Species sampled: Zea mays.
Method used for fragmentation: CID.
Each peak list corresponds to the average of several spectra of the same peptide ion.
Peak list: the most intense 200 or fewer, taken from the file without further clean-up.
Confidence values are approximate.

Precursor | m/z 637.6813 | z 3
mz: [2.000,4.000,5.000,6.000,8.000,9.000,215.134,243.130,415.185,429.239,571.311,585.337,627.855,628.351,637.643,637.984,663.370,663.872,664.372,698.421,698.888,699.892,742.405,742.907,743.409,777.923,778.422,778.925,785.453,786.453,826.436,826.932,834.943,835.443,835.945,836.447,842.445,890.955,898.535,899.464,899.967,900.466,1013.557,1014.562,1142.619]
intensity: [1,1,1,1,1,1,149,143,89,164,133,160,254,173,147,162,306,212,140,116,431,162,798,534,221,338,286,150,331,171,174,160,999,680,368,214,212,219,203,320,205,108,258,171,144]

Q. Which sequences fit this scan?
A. LENASAALQDLSLRPQGK
ID confidence: 99%

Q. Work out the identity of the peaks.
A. 429.239 is y4, 585.337 is y5, 698.421 is y6, 785.453 is y7, 898.535 is y8, 1013.557 is y9, 571.311 is y10^2, 627.855 is y11^2, 663.370 is y12^2, 698.888 is y13^2, 742.405 is y14^2, 777.923 is y15^2, 834.943 is y16^2, 899.464 is y17^2, 243.130 is b2, 826.436 is y16-17^2, 890.955 is y17-17^2, 215.134 is a2, 628.351 is y11^2+i, 663.872 is y12^2+i, 664.372 is y12^2+2i, 742.907 is y14^2+i, 743.409 is y14^2+2i, 778.422 is y15^2+i, 778.925 is y15^2+2i, 786.453 is y7+i, 826.932 is y16-17^2+i, 835.443 is y16^2+i, 835.945 is y16^2+2i, 836.447 is y16^2+3i, 899.967 is y17^2+i, 900.466 is y17^2+2i, 1014.562 is y9+i

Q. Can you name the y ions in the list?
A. y4, y5, y6, y7, y8, y9, y10, y11, y12, y13, y14, y15, y16 and y17.

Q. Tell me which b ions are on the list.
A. b2.